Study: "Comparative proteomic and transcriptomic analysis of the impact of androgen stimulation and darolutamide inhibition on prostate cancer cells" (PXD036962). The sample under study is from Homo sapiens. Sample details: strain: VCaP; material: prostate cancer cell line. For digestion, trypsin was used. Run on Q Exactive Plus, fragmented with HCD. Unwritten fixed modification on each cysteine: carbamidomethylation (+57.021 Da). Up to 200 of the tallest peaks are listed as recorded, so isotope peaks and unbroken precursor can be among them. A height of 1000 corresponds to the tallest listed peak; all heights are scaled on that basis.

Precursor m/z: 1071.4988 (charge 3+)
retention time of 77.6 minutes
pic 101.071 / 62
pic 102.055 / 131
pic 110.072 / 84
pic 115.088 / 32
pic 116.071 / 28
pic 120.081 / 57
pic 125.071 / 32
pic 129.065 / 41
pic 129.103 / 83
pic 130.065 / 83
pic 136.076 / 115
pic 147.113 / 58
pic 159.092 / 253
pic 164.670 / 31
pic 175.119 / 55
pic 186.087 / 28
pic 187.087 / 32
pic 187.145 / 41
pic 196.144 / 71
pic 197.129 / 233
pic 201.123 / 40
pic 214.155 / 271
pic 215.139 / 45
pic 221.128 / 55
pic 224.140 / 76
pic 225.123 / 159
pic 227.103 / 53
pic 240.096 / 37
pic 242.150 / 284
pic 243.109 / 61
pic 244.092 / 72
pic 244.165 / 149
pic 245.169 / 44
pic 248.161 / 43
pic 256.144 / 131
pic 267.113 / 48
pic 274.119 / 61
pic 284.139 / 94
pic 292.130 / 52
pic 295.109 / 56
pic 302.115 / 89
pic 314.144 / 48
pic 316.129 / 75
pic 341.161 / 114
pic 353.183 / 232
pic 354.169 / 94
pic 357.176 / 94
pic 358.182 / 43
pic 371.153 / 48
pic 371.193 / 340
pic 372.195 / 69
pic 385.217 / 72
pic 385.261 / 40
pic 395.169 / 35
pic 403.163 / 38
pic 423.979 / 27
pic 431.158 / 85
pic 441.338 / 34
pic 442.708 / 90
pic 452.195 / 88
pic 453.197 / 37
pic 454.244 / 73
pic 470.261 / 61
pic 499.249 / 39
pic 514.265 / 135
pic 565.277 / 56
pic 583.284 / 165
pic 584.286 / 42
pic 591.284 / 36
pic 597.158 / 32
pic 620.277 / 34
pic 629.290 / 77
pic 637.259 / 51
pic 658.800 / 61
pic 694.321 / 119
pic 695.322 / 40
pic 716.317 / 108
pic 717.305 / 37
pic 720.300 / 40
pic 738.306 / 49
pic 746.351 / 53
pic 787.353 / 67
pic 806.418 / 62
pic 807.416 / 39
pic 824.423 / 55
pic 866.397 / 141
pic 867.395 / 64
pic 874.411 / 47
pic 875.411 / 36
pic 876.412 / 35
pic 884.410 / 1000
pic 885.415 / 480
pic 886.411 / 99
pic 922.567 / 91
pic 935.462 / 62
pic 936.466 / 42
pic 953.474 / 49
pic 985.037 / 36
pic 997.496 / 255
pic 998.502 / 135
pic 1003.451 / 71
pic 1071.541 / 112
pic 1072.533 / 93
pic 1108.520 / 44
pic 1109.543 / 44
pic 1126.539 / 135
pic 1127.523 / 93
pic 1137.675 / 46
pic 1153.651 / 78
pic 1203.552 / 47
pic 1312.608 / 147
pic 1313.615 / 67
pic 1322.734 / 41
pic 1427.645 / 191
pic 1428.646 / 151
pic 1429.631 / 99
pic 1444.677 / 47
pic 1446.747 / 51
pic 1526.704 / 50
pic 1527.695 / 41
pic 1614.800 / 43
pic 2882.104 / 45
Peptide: QLEPWGLEYQEANQVDWELPASDEHTK [0.99]
PTMs: none
Cleavages seen: 18 of 26
Protein: Protein prune homolog 2 (PRUNE2, Q8WUY3)
Protein's organism: Homo sapiens
Measured neutral mass: 3211.475 Da
Residues whose order the peaks leave open: Q1-L2, P4-L7, Y9-A12, N13-Q14
Matched peaks: 147.113 is y1; 248.161 is y2; 385.217 is y3; 514.265 is y4; 629.290 is y5; 716.317 is y6; 787.353 is y7; 884.410 is y8; 442.708 is y8++; 997.496 is y9; 499.249 is y9++; 1126.539 is y10; 1312.608 is y11; 1427.645 is y12; 1526.704 is y13; 242.150 is b2; 371.193 is b3; 824.423 is b7; 953.474 is b8; 1444.677 is b12; 129.103 is y1-H2O; 116.071 is y2-NH3++; 866.397 is y8-H2O; 1108.520 is y10-H2O; 224.140 is b2-H2O; 225.123 is b2-NH3; 353.183 is b3-H2O; 354.169 is b3-NH3; 694.321 is b6-NH3; 806.418 is b7-H2O; 935.462 is b8-H2O; 101.071 is a1; 214.155 is a2; 186.087 is internal-AN; 227.103 is internal-EP; 243.109 is internal-NQ; 256.144 is internal-PW-CO; 274.119 is internal-DW-CO; 284.139 is internal-PW; 292.130 is internal-YQ; 302.115 is internal-DW; 314.144 is internal-ANQ; 316.129 is internal-WE; 341.161 is internal-PWG; 371.153 is internal-PASD; 431.158 is internal-DWE; 454.244 is internal-PWGL; 583.284 is internal-PWGLE; 637.259 is internal-PASDEH; 746.351 is internal-PWGLEY; 102.055 is imm. E; 110.072 is imm. H; 136.076 is imm. Y; 159.092 is imm. W; 372.195 is b3 isotope; 584.286 is internal-PWGLE isotope; 695.322 is b6-NH3 isotope; 807.416 is b7-H2O isotope; 867.395 is y8-H2O isotope; 885.415 is y8 isotope; 886.411 is y8 2nd isotope; 936.466 is b8-H2O isotope; 998.502 is y9 isotope; 1313.615 is y11 isotope; 1428.646 is y12 isotope; 1527.695 is y13 isotope